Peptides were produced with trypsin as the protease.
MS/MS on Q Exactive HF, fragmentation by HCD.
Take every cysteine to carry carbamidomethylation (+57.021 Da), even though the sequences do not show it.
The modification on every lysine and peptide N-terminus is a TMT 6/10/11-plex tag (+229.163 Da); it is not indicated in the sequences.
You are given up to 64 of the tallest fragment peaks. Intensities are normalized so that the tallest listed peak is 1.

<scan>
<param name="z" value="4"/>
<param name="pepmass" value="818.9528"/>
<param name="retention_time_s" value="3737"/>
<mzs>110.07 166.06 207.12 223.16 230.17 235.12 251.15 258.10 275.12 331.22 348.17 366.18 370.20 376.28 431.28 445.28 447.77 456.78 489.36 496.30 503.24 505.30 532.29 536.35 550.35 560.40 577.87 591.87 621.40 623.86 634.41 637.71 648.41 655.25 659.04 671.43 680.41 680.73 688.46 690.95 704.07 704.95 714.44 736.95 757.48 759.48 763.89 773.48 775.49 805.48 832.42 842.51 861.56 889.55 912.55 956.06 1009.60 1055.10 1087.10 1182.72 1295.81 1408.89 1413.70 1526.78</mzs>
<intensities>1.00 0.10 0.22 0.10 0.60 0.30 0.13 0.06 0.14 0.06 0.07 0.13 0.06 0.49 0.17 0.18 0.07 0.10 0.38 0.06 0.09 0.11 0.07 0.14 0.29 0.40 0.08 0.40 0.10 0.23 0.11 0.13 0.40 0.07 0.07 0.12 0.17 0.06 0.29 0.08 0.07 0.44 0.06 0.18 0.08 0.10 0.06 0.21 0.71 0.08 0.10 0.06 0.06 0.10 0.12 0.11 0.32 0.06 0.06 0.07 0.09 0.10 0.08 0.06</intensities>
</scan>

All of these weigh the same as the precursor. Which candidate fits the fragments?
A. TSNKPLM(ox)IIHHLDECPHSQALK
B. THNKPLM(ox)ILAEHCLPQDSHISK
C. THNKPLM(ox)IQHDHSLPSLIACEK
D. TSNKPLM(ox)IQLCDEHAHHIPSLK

Option A. Totals of matched b and y ions: 23 for A, 2 for B, 2 for C and 9 for D.

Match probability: 0.99
Annotation: 110.07 is imm(H), 775.49 is y5, 230.17 is intact tag, 376.28 is y1, 560.40 is y3, 489.36 is y2, 1009.60 is y7, 235.12 is internal-PH, 550.35 is b6++, 688.46 is y4, 623.86 is b7++, 207.12 is internal-PH-CO, 736.95 is b9++, 445.28 is b4++, 680.41 is b8++, 275.12 is internal-HH, 251.15 is internal-IH, 366.18 is internal-HLD, 671.43 is y4-NH3, 912.55 is y6, 505.30 is y7++, 889.55 is b4, 1408.89 is b9-CH4SO, 456.78 is y6++, 832.42 is y12++, 223.16 is internal-IH-CO, 1295.81 is b8-CH4SO, 503.24 is internal-HHLD, 1413.70 is y10, 757.48 is y5-H2O, 805.48 is b10++, 659.04 is b13+++, 532.29 is b3, 447.77 is y6-H2O++, 1182.72 is b7-CH4SO, 331.22 is b1, 763.89 is y11++, 1526.78 is y11, 496.30 is y7-H2O++, 861.56 is a4